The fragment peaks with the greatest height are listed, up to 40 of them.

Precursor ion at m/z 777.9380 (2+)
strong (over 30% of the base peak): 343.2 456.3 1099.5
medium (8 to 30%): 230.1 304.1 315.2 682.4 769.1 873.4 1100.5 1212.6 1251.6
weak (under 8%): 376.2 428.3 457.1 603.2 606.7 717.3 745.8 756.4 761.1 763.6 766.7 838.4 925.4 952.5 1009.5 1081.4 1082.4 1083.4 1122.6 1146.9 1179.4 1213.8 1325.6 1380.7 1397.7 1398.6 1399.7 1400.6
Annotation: 304.1 [y2], 603.2 [y5], 717.3 [y6], 873.4 [y8], 1099.5 [y10], 1212.6 [y11], 606.7 [y11²⁺], 343.2 [b1], 456.3 [b2], 682.4 [b4], 838.4 [b6], 952.5 [b7], 1009.5 [b8], 1122.6 [b9], 1251.6 [b10], 1380.7 [b11], 1081.4 [y10-H2O], 315.2 [a1], 428.3 [a2], 769.1 [precursor-H2O²⁺], 457.1 [b2 iso1], 1100.5 [y10 iso1], 1213.8 [y11 iso1]
Best match: [TMT6plex]-LIPEGVNGIEER, confident
Modified residues: a TMT 6/10/11-plex tag on the N-terminus
Molecular formula: C65[13C]4H116N17[15N]O22
Calculated monoisotopic mass: 1553.8616 Da
Precursor mass error: -0.1 ppm
Share of listed intensity explained: 83%
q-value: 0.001
From protein: Dihydropyrimidinase-related protein 1 (CRMP1, Q14194)
Residues: 350-361
Peptide ends: one end was not made by the enzyme

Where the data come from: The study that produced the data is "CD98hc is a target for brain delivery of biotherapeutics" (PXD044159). The sample comes from Homo sapiens. The protein sample was treated with trypsin for digestion. These are CID spectra acquired on Orbitrap Fusion. Low-resolution MS/MS; allow 0.5 m/z on fragment masses.